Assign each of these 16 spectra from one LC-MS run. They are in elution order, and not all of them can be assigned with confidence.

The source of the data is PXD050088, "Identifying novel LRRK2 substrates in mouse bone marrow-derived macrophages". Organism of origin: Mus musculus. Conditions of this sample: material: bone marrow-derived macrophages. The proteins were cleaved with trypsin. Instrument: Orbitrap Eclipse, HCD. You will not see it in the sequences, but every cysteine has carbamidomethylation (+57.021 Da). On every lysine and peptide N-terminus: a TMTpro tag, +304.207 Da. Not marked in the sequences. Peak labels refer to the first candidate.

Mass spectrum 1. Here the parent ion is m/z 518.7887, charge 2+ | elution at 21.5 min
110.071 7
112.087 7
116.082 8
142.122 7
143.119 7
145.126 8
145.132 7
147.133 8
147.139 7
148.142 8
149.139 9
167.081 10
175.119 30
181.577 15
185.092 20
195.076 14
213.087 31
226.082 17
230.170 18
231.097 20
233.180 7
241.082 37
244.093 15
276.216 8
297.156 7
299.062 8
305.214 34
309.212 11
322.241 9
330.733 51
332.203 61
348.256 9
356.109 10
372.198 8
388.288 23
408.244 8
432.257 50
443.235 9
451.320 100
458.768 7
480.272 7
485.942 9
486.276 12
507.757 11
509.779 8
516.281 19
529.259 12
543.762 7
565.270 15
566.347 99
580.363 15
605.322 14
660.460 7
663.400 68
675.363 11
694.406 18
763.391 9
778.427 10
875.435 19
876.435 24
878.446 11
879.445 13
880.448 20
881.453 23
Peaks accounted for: y1 (175.119), y4 (432.257), b3 (605.322), b5 (763.391), precursor-H2O 2+ (509.779), imm R-NH3 (112.087), cleaved tag (305.214)
Proposed peptides:
  NADGTVR (0.90)
Cleavages seen: 3 of 6
Observed mass: 1035.563 Da
Order not shown by the fragments: N1-D3, G4-T5

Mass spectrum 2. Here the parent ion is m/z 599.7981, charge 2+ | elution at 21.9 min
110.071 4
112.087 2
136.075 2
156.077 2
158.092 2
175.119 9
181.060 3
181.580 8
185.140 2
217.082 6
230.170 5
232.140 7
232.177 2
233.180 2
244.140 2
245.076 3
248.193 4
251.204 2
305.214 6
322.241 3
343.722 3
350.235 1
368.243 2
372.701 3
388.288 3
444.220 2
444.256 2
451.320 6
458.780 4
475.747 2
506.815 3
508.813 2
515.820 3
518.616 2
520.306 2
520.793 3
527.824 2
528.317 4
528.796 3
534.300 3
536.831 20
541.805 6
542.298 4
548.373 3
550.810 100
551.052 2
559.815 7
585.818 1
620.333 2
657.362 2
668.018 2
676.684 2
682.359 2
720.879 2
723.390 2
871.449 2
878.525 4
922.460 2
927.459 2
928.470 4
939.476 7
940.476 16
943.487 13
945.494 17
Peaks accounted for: y1 (175.119), b3 (520.306), b4 (657.362), b5 2+ (372.701), y1-NH3 (158.092), y2-H3PO4 (244.140), y4-H3PO4 (444.256), y6-H3PO4 (682.359), precursor-H3PO4 2+ (550.810), imm H (110.071), imm R-NH3 (112.087), cleaved tag (305.214)
Proposed peptides:
  GGTHSLS[+79.9663]R (0.95)
Cleavages seen: 4 of 7
Observed mass: 1197.582 Da
Order not shown by the fragments: G1-T3, L6-S7

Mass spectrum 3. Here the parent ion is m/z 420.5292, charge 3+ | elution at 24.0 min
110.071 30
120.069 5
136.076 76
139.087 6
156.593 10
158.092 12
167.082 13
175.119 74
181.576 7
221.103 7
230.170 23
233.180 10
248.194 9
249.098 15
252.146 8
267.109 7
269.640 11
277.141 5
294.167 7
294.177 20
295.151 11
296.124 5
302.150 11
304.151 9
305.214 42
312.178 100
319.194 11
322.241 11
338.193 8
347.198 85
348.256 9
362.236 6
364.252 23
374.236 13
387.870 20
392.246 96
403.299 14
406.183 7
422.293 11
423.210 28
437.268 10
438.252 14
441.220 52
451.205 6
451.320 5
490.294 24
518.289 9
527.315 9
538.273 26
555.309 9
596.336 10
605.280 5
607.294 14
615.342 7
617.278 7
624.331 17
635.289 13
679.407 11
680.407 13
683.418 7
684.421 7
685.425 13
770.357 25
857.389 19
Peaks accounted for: y1 (175.119), y2 (312.178), y2 2+ (156.593), y3 (441.220), y4 (538.273), y4 2+ (269.640), b1 (392.246), b2 (555.309), y1-NH3 (158.092), y2-H2O (294.167), y2-NH3 (295.151), y3-H2O (423.210), y5-H3PO4 (607.294), y5-H3PO4 2+ (304.151), y6-H3PO4 (770.357), b3-H3PO4 (624.331), a1 (364.252), a2 (527.315), precursor-H3PO4 3+ (387.870), EH-H2O internal (249.098), EH internal (267.109), imm H (110.071), imm Y (136.076), cleaved tag (305.214)
Proposed peptides:
  SYS[+79.9663]PEHR (0.99)
Cleavages seen: 6 of 6
Observed mass: 1258.566 Da
Order not shown by the fragments: none

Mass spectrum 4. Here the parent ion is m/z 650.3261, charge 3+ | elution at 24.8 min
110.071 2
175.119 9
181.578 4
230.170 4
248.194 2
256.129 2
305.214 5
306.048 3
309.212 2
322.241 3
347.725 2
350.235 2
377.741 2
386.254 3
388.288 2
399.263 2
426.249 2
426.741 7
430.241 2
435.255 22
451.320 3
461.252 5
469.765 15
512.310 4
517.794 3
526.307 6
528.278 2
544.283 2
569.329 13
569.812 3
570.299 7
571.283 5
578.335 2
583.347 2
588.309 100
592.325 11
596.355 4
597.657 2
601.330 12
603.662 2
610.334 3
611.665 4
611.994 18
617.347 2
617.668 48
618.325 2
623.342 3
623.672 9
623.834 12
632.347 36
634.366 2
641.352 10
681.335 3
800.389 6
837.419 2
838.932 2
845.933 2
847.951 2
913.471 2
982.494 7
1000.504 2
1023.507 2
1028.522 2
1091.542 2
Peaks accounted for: y1 (175.119), y6 (588.309), y8 (800.389), y9 (913.471), b2 2+ (309.212), b3 2+ (377.741), b4 2+ (435.255), b8 2+ (681.335), y6-H2O (570.299), y6-NH3 (571.283), y10-H3PO4 (982.494), b4-H2O 2+ (426.249), b4-NH3 2+ (426.741), b5-H3PO4 2+ (469.765), b6-H3PO4 2+ (526.307), b8-H3PO4 2+ (632.347), precursor-H3PO4 3+ (617.668), PGT internal (256.129), imm H (110.071), cleaved tag (305.214)
Proposed peptides:
  RRHDS[+79.9663]LPDPGTASR (0.99)
Cleavages seen: 7 of 13
Observed mass: 1947.956 Da
Order not shown by the fragments: R1-R2, P7-D8, P9-S13

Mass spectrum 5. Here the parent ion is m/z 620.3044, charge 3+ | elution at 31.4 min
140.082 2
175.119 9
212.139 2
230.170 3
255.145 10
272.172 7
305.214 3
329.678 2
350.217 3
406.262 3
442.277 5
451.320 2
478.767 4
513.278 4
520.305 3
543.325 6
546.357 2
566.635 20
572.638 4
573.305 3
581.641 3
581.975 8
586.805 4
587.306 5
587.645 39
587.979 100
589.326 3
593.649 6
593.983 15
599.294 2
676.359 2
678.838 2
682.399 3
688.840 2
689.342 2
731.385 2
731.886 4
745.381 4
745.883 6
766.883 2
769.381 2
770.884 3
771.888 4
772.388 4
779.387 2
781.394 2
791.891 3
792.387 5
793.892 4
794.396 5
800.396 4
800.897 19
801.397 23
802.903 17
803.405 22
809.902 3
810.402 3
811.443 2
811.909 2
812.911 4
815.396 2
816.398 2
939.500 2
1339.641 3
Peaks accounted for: y1 (175.119), y2 (272.172), y4 (442.277), y5 (543.325), y6 2+ (350.217), y8 2+ (478.767), y10 2+ (586.805), b1 (406.262), b2 (520.305), y2-NH3 (255.145), y6-NH3 (682.399), y7-NH3 (811.443), y8-NH3 (939.500), b3-H3PO4 (589.326), b4-H3PO4 (676.359), b10-H3PO4 2+ (688.840), b11-H3PO4 2+ (745.381), precursor-H3PO4 3+ (587.645), cleaved tag (305.214), y10 2+ iso1 (587.306), b10-H3PO4 2+ iso1 (689.342), b11-H3PO4 2+ iso1 (745.883)
Proposed peptides:
  TNS[+79.9663]SEQERTGLPR (0.95)
Cleavages seen: 9 of 12
Observed mass: 1857.891 Da
Order not shown by the fragments: S4-E5, Q6-E7, G10-L11

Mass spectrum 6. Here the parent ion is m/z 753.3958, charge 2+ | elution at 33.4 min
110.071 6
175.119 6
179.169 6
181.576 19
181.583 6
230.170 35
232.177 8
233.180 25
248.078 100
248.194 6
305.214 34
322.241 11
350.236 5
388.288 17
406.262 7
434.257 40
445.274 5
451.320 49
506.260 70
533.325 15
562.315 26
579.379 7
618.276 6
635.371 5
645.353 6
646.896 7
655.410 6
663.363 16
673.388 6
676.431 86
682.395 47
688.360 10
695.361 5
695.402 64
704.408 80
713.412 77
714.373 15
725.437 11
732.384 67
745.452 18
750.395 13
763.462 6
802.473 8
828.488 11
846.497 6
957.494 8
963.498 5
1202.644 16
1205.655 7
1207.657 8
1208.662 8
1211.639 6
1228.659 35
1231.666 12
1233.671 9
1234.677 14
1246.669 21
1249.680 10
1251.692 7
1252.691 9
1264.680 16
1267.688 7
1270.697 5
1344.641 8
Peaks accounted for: y1 (451.320), y2 (579.379), y3 (676.431), b1 (434.257), b2 (562.315), b3 (663.363), y4-H3PO4 (745.452), y5-H3PO4 (846.497), b3-H2O (645.353), b4-H3PO4 (732.384), b6-H3PO4 (957.494), a1 (406.262), a3 (635.371), precursor-H3PO4 2+ (704.408), cleaved tag (305.214)
Proposed peptides:
  EQTS[+79.9663]PQK (0.98)
Cleavages seen: 6 of 6
Observed mass: 1504.777 Da
Order not shown by the fragments: none

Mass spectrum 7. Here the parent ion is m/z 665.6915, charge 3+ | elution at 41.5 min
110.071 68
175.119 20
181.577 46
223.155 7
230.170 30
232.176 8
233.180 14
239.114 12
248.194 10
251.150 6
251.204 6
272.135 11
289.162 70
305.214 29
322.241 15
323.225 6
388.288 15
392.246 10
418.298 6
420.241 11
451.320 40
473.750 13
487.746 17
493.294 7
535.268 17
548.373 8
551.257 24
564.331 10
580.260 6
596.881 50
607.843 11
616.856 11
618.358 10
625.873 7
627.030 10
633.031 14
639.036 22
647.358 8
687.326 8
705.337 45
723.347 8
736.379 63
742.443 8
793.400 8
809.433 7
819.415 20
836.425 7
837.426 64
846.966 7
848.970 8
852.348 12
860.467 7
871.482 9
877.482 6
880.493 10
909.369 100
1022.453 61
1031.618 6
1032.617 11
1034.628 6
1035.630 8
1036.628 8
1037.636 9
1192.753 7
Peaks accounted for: y1 (451.320), y5 (1192.753), y5 2+ (596.881), b1 (420.241), b2 (535.268), b4-H3PO4 (705.337), a1 (392.246), precursor-H3PO4 3+ (633.031), cleaved tag (305.214)
Proposed peptides:
  DDTS[+79.9663]PPKDK (0.90)
  DDT[+79.9663]SPPKDK (0.10)
The doubt is over which residue is modified.
Cleavages seen: 4 of 8
Observed mass: 1994.053 Da
Order not shown by the fragments: T3-S4, P5-D8

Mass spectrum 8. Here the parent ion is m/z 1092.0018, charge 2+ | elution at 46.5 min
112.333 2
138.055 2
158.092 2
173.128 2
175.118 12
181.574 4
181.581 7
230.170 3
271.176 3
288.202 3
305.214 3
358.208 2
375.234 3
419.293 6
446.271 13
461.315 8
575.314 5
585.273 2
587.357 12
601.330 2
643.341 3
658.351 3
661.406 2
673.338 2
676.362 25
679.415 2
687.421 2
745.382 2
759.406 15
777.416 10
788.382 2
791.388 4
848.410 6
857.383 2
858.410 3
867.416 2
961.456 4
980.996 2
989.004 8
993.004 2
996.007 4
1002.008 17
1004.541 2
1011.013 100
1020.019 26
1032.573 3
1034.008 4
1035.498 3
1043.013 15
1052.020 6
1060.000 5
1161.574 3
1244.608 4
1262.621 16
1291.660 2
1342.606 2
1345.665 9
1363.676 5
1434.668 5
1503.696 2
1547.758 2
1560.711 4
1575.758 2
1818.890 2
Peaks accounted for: y1 (175.118), y2 (288.202), y3 (375.234), y4 (446.271), y5 (575.314), y6 (676.362), y7 (791.388), b1 (461.315), b5 (857.383), y1-NH3 (158.092), y2-NH3 (271.176), y3-NH3 (358.208), y6-H2O (658.351), y9-CH4SO (961.456), y11-CH4SO (1161.574), y12-CH4SO (1262.621), y14-CH4SO (1434.668), b3-H3PO4 (587.357), b5-H3PO4 (759.406), precursor-H3PO4 2+ (1043.013), precursor-CH4SO 2+ (1060.000), cleaved tag (305.214)
Proposed peptides:
  RGS[+79.9663]GDTSISM[+15.9949]DTEASIR (0.90)
  RGSGDTS[+79.9663]ISM[+15.9949]DTEASIR (0.05)
The doubt is over which residue is modified.
Cleavages seen: 9 of 16
Observed mass: 2181.989 Da
Order not shown by the fragments: G2-D5, T6-M10

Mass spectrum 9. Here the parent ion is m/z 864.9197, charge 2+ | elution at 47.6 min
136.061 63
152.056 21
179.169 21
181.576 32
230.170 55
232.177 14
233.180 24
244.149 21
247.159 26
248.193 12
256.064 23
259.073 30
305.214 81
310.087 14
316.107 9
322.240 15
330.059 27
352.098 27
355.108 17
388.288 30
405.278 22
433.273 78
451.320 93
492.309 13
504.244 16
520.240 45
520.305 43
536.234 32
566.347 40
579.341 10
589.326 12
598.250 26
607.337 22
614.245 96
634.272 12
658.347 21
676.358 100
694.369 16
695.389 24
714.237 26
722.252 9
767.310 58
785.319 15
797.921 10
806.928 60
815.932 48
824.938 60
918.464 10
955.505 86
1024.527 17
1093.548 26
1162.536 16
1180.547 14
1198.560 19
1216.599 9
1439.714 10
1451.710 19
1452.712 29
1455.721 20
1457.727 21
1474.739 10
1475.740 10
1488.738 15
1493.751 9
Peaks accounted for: y1 (451.320), y2 (566.347), y3 (695.389), y5 (955.505), b1 (433.273), b2 (520.305), b3 (607.337), y6-H3PO4 (1024.527), b3-H2O (589.326), b4-H3PO4 (676.358), b8-H3PO4 (1180.547), a1 (405.278), a2 (492.309), a3 (579.341), precursor-H3PO4 2+ (815.932), cleaved tag (305.214)
Proposed peptides:
  QSSS[+79.9663]PYEDK (0.98)
Cleavages seen: 7 of 8
Observed mass: 1727.825 Da
Order not shown by the fragments: P5-Y6

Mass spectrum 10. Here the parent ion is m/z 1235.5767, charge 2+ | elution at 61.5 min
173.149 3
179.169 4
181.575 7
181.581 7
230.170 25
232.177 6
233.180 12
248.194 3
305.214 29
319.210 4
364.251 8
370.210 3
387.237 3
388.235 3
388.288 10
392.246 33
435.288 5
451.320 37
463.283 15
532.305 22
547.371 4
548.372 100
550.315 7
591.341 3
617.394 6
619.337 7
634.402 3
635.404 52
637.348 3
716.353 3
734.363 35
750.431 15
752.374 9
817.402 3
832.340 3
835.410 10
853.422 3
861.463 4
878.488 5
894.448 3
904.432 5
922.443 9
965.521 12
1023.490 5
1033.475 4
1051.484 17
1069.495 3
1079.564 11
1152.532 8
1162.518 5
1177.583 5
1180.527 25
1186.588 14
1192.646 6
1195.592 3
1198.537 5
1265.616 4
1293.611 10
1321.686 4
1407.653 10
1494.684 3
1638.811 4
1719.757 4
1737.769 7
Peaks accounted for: y1 (451.320), y2 (548.372), y3 (635.404), y4 (750.431), y5 (878.488), y6 (965.521), y7 (1079.564), y8 (1192.646), y9 (1321.686), b1 (392.246), b2 (463.283), b3 (550.315), b4 (637.348), b5 (752.374), b6 (853.422), y3-H2O (617.394), y5-NH3 (861.463), b3-H2O (532.305), b4-H2O (619.337), b5-H2O (734.363), b6-H2O (835.410), b7-H3PO4 (922.443), b8-H3PO4 (1051.484), b9-H3PO4 (1180.527), b10-H3PO4 (1293.611), b11-H3PO4 (1407.653), b12-H3PO4 (1494.684), b14-H3PO4 (1737.769), a1 (364.251), a2 (435.288), precursor-H3PO4 2+ (1186.588), cleaved tag (305.214)
Proposed peptides:
  SASSDTS[+79.9663]EELNSQDSPK (0.90)
Cleavages seen: 15 of 16
Observed mass: 2469.139 Da
Order not shown by the fragments: S7-E8

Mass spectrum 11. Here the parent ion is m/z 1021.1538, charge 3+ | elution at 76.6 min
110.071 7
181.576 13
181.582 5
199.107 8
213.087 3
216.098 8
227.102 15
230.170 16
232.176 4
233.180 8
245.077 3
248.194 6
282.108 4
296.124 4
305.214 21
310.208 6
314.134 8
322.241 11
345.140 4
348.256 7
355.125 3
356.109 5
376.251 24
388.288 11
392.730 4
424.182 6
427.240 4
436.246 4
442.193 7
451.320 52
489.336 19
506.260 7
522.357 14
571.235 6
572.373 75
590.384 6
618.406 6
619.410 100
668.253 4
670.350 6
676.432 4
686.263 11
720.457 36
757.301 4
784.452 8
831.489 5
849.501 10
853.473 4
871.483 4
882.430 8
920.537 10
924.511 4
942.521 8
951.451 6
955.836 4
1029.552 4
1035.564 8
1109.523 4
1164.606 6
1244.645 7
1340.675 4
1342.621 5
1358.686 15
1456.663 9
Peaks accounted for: y1 (451.320), y2 (522.357), y3 (619.410), y3 2+ (310.208), y4 (720.457), y5 (849.501), y6 (920.537), y7 (1035.564), y8 (1164.606), b1 (376.251), b2 (489.336), b3 (670.350), b5 (882.430), b11 (1342.621), b12 (1456.663), y5-H2O (831.489), b3-H3PO4 (572.373), b5-H3PO4 (784.452), b6-H3PO4 (871.483), b6-H2O (951.451), b7-H3PO4 (942.521), b8-H3PO4 (1029.552), b8-H2O (1109.523), b11-H3PO4 (1244.645), b12-H3PO4 (1358.686), a1 (348.256), TP internal (199.107), PD internal (213.087), SQ internal (216.098), PE internal (227.102), ED internal (245.077), PES-H2O internal (296.124), PES internal (314.134), ESQ internal (345.140), PESQ internal (442.193), PESQE internal (571.235), PESQED internal (686.263), cleaved tag (305.214)
Proposed peptides:
  ALT[+79.9663]PDSASSGANPESQEDAETPAK (0.99)
Cleavages seen: 14 of 23
Observed mass: 3060.440 Da
Order not shown by the fragments: P4-D5, S6-A11, P13-Q16

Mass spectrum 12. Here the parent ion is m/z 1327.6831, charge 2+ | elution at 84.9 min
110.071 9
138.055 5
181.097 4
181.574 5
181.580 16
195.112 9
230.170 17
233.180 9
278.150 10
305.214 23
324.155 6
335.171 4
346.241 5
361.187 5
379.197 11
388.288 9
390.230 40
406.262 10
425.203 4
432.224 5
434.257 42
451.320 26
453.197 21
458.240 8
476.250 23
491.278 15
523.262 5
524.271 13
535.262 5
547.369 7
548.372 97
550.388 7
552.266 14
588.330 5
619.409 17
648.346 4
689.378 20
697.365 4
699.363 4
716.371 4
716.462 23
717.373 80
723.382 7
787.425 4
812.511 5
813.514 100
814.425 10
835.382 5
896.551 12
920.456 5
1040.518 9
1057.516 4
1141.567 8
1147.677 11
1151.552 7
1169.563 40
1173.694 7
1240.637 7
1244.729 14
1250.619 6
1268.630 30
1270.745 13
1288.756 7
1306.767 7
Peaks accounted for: y1 (451.320), y2 (548.372), y3 (619.409), y4 (716.462), y5 (813.514), b1 (434.257), b2 (491.278), b3 (588.330), b4 (717.373), b5 (814.425), b7 (1040.518), b8 (1169.563), b9 (1268.630), y6-H3PO4 (896.551), y10-H3PO4 (1288.756), b4-H2O (699.363), b8-H2O (1151.552), b9-H2O (1250.619), a1 (406.262), a4 (689.378), a8 (1141.567), a9 (1240.637), PP internal (195.112), PEP internal (324.155), EPPE internal (453.197), PPEEV internal (552.266), cleaved tag (305.214)
Proposed peptides:
  EGPEPPEEVPPPTT[+79.9663]PPAPK (0.98)
Cleavages seen: 13 of 18
Observed mass: 2653.352 Da
Order not shown by the fragments: P6-E7, P10-T14

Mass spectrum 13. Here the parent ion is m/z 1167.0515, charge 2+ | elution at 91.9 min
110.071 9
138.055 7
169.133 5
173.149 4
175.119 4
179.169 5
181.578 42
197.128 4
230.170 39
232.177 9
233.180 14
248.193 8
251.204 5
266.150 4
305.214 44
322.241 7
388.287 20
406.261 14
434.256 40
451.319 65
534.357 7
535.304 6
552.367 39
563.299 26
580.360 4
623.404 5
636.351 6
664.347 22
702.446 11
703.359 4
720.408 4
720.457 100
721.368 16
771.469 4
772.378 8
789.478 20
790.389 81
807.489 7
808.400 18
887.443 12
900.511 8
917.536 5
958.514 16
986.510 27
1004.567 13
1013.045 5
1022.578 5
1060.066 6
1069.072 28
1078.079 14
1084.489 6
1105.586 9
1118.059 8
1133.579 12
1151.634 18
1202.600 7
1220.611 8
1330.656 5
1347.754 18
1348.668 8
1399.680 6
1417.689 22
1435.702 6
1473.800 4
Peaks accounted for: y1 (451.319), y2 (552.367), y3 (623.404), y4 (720.457), b1 (434.256), b2 (563.299), b3 (664.347), b4 (721.368), b7 (1084.489), y2-H2O (534.357), y4-H2O (702.446), y5-H3PO4 (789.478), y6-H3PO4 (917.536), y7-H3PO4 (1004.567), y8-H3PO4 (1151.634), y10-H3PO4 (1347.754), b4-H2O (703.359), b5-H3PO4 (790.389), b7-H3PO4 (986.510), b8-H3PO4 (1133.579), b9-H3PO4 (1220.611), a1 (406.261), a2 (535.304), a3 (636.351), precursor-H3PO4 2+ (1118.059), PV-CO internal (169.133), PV internal (197.128), cleaved tag (305.214)
Proposed peptides:
  EETGS[+79.9663]PVFSQS[+79.9663]PATK (0.95)
Cleavages seen: 9 of 14
Observed mass: 2332.088 Da
Order not shown by the fragments: S5-V7, F8-S11

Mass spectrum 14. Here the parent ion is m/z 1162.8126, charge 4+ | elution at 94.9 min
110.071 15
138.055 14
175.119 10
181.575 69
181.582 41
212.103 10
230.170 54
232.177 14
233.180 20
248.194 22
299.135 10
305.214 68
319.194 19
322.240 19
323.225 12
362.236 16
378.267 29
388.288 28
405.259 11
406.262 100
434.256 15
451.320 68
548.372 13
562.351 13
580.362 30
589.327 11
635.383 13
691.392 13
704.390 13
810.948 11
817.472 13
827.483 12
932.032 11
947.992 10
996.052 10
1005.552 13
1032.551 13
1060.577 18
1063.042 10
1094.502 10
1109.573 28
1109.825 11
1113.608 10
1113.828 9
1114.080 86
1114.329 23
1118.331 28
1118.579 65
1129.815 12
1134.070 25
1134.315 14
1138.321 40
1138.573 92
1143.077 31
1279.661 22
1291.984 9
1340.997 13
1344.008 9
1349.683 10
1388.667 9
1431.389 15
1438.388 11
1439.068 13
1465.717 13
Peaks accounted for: y1 (451.320), y2 (580.362), y8 (1388.667), b1 (406.262), b4 (704.390), b5 (817.472), b7 (1005.552), b17 2+ (1109.573), y2-H2O (562.351), y13-H3PO4 2+ (947.992), y15-NH3 2+ (1094.502), b16-H3PO4 2+ (996.052), b17-H3PO4 2+ (1060.577), b21-H3PO4 2+ (1279.661), a1 (378.267), precursor-H3PO4 4+ (1138.321), PNS internal (299.135), cleaved tag (305.214), precursor-H3PO4 4+ iso1 (1138.573)
Proposed peptides:
  TPNSISTLPPARRPS[+79.9663]EEPEPDYEAIQT[+79.9663]LNREDEK (0.55)
  TPNSIS[+79.9663]TLPPARRPSEEPEPDYEAIQT[+79.9663]LNREDEK (0.15)
  TPNSISTLPPARRPS[+79.9663]EEPEPDY[+79.9663]EAIQTLNREDEK (0.10)
  something unlisted (0.20)
The doubt is over which residue is modified.
Observed mass: 4647.221 Da

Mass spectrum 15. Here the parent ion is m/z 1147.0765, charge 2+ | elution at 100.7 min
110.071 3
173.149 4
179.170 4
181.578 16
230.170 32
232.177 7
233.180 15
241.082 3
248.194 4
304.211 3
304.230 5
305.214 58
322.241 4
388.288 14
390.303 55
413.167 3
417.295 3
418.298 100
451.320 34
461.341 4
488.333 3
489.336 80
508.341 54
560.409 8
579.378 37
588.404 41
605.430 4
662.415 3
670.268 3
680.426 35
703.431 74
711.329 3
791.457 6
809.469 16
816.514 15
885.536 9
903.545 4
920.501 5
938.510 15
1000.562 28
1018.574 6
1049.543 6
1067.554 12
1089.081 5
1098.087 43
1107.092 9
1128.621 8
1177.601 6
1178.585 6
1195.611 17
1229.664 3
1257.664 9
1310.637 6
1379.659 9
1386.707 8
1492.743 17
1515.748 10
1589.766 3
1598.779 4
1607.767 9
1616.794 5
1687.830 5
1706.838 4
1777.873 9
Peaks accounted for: y1 (451.320), y2 (508.341), y3 (579.378), y4 (680.426), y5 (809.469), y6 (938.510), y7 (1067.554), y8 (1195.611), y9 (1310.637), b1 (418.298), b2 (489.336), b3 (588.404), b4 (703.431), b5 (816.514), y4-H2O (662.415), y5-H2O (791.457), y6-H2O (920.501), y7-H2O (1049.543), y8-H2O (1177.601), y8-NH3 (1178.585), y10-H3PO4 (1379.659), y11-H3PO4 (1492.743), y12-H3PO4 (1607.767), y13-H3PO4 (1706.838), y14-H3PO4 (1777.873), b6-H3PO4 (885.536), b7-H3PO4 (1000.562), b8-H3PO4 (1128.621), b9-H3PO4 (1257.664), b10-H3PO4 (1386.707), b11-H3PO4 (1515.748), b12-H3PO4 (1616.794), b13-H3PO4 (1687.830), a1 (390.303), a2 (461.341), a3 (560.409), precursor-H3PO4 2+ (1098.087), cleaved tag (305.214)
Proposed peptides:
  IAVDLS[+79.9663]DQEEETAGK (0.99)
Cleavages seen: 14 of 14
Observed mass: 2292.138 Da
Order not shown by the fragments: none

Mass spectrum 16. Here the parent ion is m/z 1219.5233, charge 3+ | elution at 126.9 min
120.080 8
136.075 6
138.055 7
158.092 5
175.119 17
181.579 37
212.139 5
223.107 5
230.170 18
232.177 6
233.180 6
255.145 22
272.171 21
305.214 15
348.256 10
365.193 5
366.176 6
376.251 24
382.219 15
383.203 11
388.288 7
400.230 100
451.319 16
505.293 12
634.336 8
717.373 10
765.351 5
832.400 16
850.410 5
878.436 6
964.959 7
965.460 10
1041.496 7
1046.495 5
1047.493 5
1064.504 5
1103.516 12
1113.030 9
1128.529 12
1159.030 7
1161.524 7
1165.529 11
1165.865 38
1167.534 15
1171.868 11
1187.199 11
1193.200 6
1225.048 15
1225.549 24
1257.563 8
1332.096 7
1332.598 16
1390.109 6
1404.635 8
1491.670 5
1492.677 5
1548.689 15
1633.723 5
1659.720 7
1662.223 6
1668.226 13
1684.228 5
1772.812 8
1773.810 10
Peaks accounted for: y1 (175.119), y2 (272.171), y3 (400.230), y6 (765.351), y7 (878.436), y8 (1041.496), y9 (1128.529), y10 (1257.563), y11 (1404.635), y12 (1491.670), b1 (376.251), b2 (505.293), b3 (634.336), y1-NH3 (158.092), y2-NH3 (255.145), y3-H2O (382.219), y3-NH3 (383.203), y15-CH4SO (1772.812), b4-H3PO4 (717.373), b5-H3PO4 (832.400), b7-H3PO4 (1046.495), b8-H3PO4 (1161.524), a1 (348.256), imm F (120.080), imm Y (136.075), cleaved tag (305.214), b7-H3PO4 iso1 (1047.493), y12 iso1 (1492.677), y15-CH4SO iso1 (1773.810)
Proposed peptides:
  AEET[+79.9663]DVDDEFERPTM[+15.9949]SFESYLSYDQPR (0.45)
  AEETDVDDEFERPT[+79.9663]M[+15.9949]SFESYLSYDQPR (0.45)
  AEETDVDDEFERPTM[+15.9949]S[+79.9663]FESYLSYDQPR (0.05)
The doubt is over which residue is modified.
Observed mass: 3655.548 Da